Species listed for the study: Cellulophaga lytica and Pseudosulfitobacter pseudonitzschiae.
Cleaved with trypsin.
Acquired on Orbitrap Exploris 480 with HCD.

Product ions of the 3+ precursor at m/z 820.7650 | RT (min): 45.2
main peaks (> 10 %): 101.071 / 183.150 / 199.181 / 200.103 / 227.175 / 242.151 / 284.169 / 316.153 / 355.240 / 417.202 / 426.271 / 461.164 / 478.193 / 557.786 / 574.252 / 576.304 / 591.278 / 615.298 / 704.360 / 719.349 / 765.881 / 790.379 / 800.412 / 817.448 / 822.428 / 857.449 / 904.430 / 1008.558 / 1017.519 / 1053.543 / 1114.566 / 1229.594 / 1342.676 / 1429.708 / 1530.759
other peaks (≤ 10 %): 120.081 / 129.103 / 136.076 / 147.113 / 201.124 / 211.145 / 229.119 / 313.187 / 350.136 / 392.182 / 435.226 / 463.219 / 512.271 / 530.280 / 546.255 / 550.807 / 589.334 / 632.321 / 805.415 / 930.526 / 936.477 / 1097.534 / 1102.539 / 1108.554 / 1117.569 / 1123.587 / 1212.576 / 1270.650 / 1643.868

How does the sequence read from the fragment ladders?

With m/z 820.7650 and charge 3+, the precursor has a neutral mass of 2459.273 Da.

We read the y series from the C-terminus, starting from water plus a proton (19.018):
y1 147.113: +128.095 = K
y2 284.169: +137.056 = H
y ion 632.321: +348.152 = residues not identified by this step
y ion 719.349: +87.028 = S
y ion 790.379: +71.030 = A
y ion 904.430: +114.051 = N
y ion 1017.519: +113.089 = L/I
y ion 1114.566: +97.047 = P
y ion 1229.594: +115.028 = D
y ion 1342.676: +113.082 = L/I
y ion 1429.708: +87.032 = S
y ion 1530.759: +101.051 = T
Last y ion to whole peptide (MH+): 929.52 = residues not identified by this step

b series, read from the N-terminus, starting from a proton (1.007):
b2 227.175: +226.168 = perhaps L/I + L/I
b3 355.240: +128.065 = Q
b4 426.271: +71.031 = A
b5 589.334: +163.063 = Y
b6 704.360: +115.026 = D
b7 817.448: +113.088 = L/I
b8 930.526: +113.078 = L/I

That gives <226.168>QAYDLLTSLDPLNAS<348.152>HK; these steps do not settle the rest. Leu and Ile weigh the same, so both are written L.

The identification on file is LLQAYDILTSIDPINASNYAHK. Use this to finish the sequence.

- LL: calculated 226.168, observed 226.168
- NYA: calculated 348.143, observed 348.152
The whole peptide comes to 2459.270 Da, against 2459.273 measured.

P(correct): 0.99
Identified fragments:
147.11	y1
284.17	y2
632.32	y5
719.35	y6
790.38	y7
904.43	y8
1017.52	y9
1114.57	y10
557.79	y10++
1229.59	y11
615.30	y11++
1342.68	y12
1429.71	y13
1530.76	y14
765.88	y14++
1643.87	y15
822.43	y15++
936.48	y17++
1053.54	y19++
1117.57	y20++
227.18	b2
355.24	b3
426.27	b4
589.33	b5
704.36	b6
817.45	b7
930.53	b8
129.10	y1-H2O
1097.53	y10-NH3
1212.58	y11-NH3
1108.55	y20-H2O++
800.41	b7-NH3
199.18	a2
183.15	int. PI-CO
200.10	int. QA
201.12	int. SI
211.15	int. PI
229.12	int. DI
242.15	int. LQ
313.19	int. LQA
316.15	int. SID
350.14	int. AYD
392.18	int. YDI
463.22	int. AYDI
478.19	int. QAYD
101.07	Q immonium
136.08	Y immonium